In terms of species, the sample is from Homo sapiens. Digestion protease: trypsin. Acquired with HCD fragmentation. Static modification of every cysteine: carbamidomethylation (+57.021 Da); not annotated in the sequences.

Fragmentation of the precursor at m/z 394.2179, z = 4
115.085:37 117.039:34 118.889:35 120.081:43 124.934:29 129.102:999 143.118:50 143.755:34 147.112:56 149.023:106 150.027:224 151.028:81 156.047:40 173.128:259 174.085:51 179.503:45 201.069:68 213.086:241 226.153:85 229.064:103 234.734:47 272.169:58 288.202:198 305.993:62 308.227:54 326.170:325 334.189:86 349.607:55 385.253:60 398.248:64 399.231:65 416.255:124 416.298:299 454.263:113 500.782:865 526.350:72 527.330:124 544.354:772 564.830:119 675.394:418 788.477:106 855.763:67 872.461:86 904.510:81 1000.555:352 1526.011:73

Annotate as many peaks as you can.
147.112 → y1 +K
416.298 → y3 +LR
544.354 → y4 +Q
675.394 → y5 +M
788.477 → y6 +L
1000.555 → y8 +PD
500.782 → y8++
334.189 → y8+++
564.830 → y9++ +K
129.102 → y1-H2O
527.330 → y4-NH3
229.064 → b2-NH3
213.086 → internal-PD
226.153 → internal-KP
326.170 → internal-PDL
398.248 → internal-QLR
454.263 → internal-LKPD

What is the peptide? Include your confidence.
MNSLKPDLMQLRK, 99%

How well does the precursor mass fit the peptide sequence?
Calc. m/z 394.2193, error -3.5 ppm.

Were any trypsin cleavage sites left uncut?
1, after R12.

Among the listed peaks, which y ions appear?
y1, y3, y4, y5, y6, y8 and y9.